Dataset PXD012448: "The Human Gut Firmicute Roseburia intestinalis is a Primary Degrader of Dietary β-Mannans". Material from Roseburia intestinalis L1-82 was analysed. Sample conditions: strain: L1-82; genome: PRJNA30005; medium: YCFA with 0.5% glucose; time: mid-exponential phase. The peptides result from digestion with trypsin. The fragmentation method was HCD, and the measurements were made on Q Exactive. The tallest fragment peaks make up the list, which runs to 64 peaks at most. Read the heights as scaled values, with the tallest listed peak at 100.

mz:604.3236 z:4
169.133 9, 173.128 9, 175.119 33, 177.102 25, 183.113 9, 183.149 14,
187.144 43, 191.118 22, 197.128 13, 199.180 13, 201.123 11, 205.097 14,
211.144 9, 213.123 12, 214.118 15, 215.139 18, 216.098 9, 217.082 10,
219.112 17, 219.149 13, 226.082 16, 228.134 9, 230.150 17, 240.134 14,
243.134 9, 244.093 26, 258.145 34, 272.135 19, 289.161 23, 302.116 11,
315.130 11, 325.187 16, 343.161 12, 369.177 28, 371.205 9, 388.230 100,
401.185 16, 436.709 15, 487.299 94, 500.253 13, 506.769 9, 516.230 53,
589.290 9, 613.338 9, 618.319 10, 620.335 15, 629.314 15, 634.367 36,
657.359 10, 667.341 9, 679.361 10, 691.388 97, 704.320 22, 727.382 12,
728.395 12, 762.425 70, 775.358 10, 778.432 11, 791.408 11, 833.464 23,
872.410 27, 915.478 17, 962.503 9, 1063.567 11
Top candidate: (cam)-ISEEIGKTPVQVNEAAGFVVNR
Certainty: 70%
Measured neutral mass: 2413.265 Da
Ions assigned: 388.23 -> y3 | 691.39 -> y6 | 487.30 -> y4 | 762.43 -> y7 | 516.23 -> b4 | 634.37 -> y5 | 258.15 -> b2 | 175.12 -> y1 | 369.18 -> b3-H2O | 244.09 -> NE internal | 177.10 -> GF-CO internal | 833.46 -> y8 | 289.16 -> y2 | 272.14 -> y2-NH3 | 215.14 -> EI-CO internal | 230.15 -> a2 | 915.48 -> b8 | 325.19 -> PVQ internal | 226.08 -> NE-H2O internal | 620.34 -> b11 2+ | 214.12 -> VN internal | 629.31 -> b5 | 205.10 -> GF internal | 240.13 -> b2-H2O | 197.13 -> PV internal | 343.16 -> VNE internal | 791.41 -> b14 2+ | 1063.57 -> b20 2+ | 315.13 -> NEA internal | 217.08 -> SE internal | 667.34 -> PVQVNE internal | 962.50 -> y9 | 243.13 -> EI internal | 216.10 -> NE-CO internal | 506.77 -> b9 2+ | 371.21 -> y3-NH3 | 228.13 -> VQ internal | 169.13 -> PV-CO internal